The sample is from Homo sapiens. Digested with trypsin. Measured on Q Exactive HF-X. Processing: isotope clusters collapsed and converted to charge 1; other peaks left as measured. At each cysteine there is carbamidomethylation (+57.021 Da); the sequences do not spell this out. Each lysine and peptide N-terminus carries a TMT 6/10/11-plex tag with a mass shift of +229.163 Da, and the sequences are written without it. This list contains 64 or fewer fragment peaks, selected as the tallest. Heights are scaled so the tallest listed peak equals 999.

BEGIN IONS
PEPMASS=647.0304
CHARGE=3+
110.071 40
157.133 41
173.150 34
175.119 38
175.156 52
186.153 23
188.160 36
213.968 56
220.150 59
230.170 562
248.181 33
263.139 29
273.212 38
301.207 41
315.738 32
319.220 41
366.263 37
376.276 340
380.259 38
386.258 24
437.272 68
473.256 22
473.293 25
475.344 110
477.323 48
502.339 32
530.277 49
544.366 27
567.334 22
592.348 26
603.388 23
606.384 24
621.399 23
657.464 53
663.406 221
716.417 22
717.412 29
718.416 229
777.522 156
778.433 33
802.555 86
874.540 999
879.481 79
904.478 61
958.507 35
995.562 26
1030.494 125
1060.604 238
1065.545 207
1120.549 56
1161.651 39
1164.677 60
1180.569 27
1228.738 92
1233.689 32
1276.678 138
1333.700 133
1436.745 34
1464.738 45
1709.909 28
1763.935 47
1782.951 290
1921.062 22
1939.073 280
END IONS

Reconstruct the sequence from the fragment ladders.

The precursor ion at m/z 647.0304 carries charge 3+, so its neutral mass is 1938.069 Da.

Reading the y ions from the C-terminus, with water plus a proton (19.018) as the start:
y1 376.276: +357.258 = K(+229.16)
y2 475.344: +99.068 = V
y3 606.384: +131.040 = M
y4 663.406: +57.022 = G
y5 778.433: +115.027 = D
y6 879.481: +101.048 = T
y 1065.545: +186.064 = perhaps W, or A + D, or E + G (order unknown)
y 1180.569: +115.024 = perhaps D
MH+ minus the last y ion: 758.51 = a stretch of undetermined residues

Reading from the N-terminal end, the b series starts at a proton (1.007):
b1 301.207: +300.200 = A with the terminal +229.16
b 874.540: +573.333 = a stretch of undetermined residues
b 1060.604: +186.064 = perhaps W, or A + D, or E + G (order unknown)
b 1161.651: +101.047 = T
b 1276.678: +115.027 = D
b 1333.700: +57.022 = G
b 1464.738: +131.038 = M
How far from the last b ion to MH+ minus water? 456.33 = perhaps K(+229.16) + V (order unknown)

From b 301.207, y 1180.569 and the neutral mass: 458.31 = perhaps K(+229.16) + T (order unknown)

Sequence with mass gaps: A[458.31 Da][115.024 Da][186.064 Da]TDGMVK.

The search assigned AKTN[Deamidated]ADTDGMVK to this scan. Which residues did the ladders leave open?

K[TMT6plex]T accounts for the 458.31 gap (calc. 458.306).
N[Deamidated] accounts for the 115.024 gap (calc. 115.027).
AD accounts for the 186.064 gap (calc. 186.064).
The whole peptide comes to 1938.070 Da, against 1938.069 measured.

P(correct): 0.99
Peak labels: 230.170 (whole tag), 273.212 (a1), 301.207 (b1), 376.276 (y1), 380.259 (b3(2+)), 473.293 (b5(2+)), 475.344 (y2), 606.384 (y3), 663.406 (y4), 778.433 (y5), 874.540 (b4), 879.481 (y6), 1060.604 (b6), 1065.545 (y8), 1161.651 (b7), 1180.569 (y9), 1276.678 (b8), 1333.700 (b9), 1436.745 (a10), 1464.738 (b10), 1939.073 (precursor)